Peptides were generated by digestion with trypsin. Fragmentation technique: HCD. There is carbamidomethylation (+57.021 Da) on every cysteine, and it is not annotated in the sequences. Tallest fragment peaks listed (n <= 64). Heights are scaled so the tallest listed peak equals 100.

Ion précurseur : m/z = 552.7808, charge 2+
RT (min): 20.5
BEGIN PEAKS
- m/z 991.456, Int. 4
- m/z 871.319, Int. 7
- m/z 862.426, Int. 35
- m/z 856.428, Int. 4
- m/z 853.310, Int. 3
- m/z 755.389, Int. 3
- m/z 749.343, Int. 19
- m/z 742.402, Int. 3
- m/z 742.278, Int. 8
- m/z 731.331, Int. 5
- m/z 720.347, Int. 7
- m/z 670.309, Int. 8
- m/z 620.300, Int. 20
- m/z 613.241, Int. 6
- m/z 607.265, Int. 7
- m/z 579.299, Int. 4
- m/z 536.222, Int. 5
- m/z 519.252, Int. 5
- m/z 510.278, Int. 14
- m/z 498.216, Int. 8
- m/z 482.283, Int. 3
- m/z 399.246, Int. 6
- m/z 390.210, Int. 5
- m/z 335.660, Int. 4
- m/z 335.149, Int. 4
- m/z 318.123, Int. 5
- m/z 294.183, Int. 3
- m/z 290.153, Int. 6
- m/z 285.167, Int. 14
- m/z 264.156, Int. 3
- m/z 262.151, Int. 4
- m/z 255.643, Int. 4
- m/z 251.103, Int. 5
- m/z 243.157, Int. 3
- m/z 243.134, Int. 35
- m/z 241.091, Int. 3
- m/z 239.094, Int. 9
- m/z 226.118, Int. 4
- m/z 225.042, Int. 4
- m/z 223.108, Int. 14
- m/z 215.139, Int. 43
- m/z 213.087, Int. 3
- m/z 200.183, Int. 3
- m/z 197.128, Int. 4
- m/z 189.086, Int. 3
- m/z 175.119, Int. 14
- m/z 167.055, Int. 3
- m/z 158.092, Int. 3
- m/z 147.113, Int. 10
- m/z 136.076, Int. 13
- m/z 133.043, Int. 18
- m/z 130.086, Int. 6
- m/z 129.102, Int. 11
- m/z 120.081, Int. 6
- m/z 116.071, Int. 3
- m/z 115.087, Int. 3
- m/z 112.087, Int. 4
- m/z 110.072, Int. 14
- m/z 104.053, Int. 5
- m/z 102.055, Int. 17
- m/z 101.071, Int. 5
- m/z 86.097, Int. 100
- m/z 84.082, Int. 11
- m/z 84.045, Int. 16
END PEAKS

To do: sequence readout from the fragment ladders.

For the precursor at m/z 552.7808 in charge state 2+, the neutral mass is 1103.547 Da.

With water plus a proton (19.018) as the starting point, the y ladder from the C-terminus reads:
y1 175.119: +156.101 = R
y2 262.151: +87.032 = S
y3 390.210: +128.059 = Q
y4 519.252: +129.042 = E
y5 620.300: +101.048 = T
y6 749.343: +129.043 = E
y7 862.426: +113.083 = L/I
From the final y ion to the whole peptide (MH+): 242.13 = tentatively E + L/I, or K + N, order unknown

Together the steps give [242.13 Da]LETEQSR, with each open stretch written as its mass. Leu and Ile weigh the same, so both are written L.

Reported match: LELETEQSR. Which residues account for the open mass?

LE weighs 242.127, for the gap of 242.13.
Total: 1103.546 Da calculated, 1103.547 Da from the precursor.

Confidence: very strong
Matched peaks:
mz,ion
84.045,imm. E-H2O
86.097,imm. L/I
101.071,imm. Q
102.055,imm. E
112.087,imm. R-NH3
158.092,y1-NH3
175.119,y1
215.139,a2
243.134,b2
262.151,y2
390.210,y3
519.252,y4
620.300,y5
731.331,y6-H2O
749.343,y6
862.426,y7